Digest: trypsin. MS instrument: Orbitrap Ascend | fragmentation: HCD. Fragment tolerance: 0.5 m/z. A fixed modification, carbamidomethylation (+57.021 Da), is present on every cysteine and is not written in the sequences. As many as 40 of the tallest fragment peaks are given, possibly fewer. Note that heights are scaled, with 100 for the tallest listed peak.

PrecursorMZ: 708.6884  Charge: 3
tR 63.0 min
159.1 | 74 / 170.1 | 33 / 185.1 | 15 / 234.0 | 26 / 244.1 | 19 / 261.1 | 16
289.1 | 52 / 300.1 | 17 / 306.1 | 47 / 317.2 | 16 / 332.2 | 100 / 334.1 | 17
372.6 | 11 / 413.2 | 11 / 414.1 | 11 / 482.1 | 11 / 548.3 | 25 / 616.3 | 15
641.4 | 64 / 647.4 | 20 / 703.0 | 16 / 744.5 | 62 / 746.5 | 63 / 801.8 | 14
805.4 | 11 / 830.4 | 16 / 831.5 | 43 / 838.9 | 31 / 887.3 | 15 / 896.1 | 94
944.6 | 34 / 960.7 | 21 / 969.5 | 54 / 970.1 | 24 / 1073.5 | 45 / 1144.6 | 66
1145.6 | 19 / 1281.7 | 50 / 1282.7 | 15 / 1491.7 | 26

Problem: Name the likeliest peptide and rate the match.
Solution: WFNGQPIHAELSPVTDFR(+10.01)
P(correct): 99%

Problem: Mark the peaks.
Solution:
185.1	y1
332.2	y2
548.3	y4
744.5	y6
372.6	y6(2+)
831.5	y7
944.6	y8
1073.5	y9
1144.6	y10
1281.7	y11
641.4	y11(2+)
1491.7	y13
746.5	y13(2+)
838.9	y15(2+)
896.1	y16(2+)
969.5	y17(2+)
334.1	b2
960.7	y17-H2O(2+)
616.3	b5-NH3
306.1	a2
317.2	b5(2+) or b2-NH3
647.4	y5 or b11(2+)
703.0	precursor-H2O(3+)
159.1	imm W
1145.6	y10 isotope
1282.7	y11 isotope

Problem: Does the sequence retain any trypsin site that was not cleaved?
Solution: No.

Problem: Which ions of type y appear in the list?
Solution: y1, y2, y4, y6, y7, y8, y9, y10, y11, y13, y15, y16 and y17.